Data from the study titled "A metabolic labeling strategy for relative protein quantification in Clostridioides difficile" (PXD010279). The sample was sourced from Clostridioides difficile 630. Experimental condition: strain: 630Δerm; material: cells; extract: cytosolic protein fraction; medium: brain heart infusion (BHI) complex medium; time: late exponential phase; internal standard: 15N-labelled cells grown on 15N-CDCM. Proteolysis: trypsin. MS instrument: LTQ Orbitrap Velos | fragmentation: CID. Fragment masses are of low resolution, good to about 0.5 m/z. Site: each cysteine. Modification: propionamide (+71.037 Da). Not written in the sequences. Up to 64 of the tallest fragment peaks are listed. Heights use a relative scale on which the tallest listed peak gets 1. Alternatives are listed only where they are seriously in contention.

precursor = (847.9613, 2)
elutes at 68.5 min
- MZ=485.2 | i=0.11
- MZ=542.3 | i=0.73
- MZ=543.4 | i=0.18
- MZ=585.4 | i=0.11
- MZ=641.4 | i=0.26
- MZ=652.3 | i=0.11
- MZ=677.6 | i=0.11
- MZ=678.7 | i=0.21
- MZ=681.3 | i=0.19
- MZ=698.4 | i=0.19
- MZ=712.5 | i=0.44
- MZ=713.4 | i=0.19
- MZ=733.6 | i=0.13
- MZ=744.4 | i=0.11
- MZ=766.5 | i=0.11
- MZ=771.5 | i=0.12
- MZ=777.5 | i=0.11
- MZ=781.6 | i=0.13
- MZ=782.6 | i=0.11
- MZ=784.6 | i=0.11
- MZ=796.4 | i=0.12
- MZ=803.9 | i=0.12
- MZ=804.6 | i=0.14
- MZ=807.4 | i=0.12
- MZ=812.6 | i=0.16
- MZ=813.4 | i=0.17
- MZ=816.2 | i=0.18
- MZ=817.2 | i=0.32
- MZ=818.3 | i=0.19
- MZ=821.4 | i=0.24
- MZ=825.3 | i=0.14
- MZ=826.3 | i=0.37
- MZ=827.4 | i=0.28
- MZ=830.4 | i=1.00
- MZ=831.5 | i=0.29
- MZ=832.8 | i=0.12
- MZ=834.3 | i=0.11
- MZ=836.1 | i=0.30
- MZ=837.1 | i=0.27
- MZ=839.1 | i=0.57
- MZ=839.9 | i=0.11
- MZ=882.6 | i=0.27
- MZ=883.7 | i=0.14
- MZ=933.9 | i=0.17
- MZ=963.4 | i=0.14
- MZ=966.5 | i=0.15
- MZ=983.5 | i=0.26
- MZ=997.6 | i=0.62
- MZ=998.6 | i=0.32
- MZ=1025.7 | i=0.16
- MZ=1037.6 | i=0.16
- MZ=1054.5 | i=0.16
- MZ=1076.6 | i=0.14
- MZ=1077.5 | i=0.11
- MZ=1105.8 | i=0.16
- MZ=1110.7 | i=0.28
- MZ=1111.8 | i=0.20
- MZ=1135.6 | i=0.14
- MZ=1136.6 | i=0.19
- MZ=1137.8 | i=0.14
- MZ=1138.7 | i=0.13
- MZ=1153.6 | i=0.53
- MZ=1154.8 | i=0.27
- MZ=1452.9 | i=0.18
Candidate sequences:
  NQNDLIDGLAVGPLGAK, 90%
Mods: none
Calculated mass: 1693.8999 Da
Cleavages seen: 8 of 16
Measured neutral mass: 1693.908 Da
Residues whose order the peaks leave open: N1-Q2, N3-L5, G8-L9, P13-K17
Fragment ions: 485.2: y5, 542.3: y6, 543.4: y6 iso1, 585.4: b5, 641.4: y7, 681.3: b6-NH3, 698.4: b6, 712.5: y8, 713.4: y8 iso1, 796.4: b7-NH3, 813.4: b7, 839.1: p-H2O 2+, 882.6: y10, 883.7: y10 iso1, 966.5: b9-NH3, 983.5: b9, 997.6: y11, 998.6: y11 iso1, 1037.6: b10-NH3, 1054.5: b10, 1110.7: y12, 1111.8: y12 iso1, 1135.6: b11-H2O, 1136.6: b11-NH3, 1137.8: b11-NH3 iso1, 1153.6: b11, 1154.8: b11 iso1, 1452.9: y15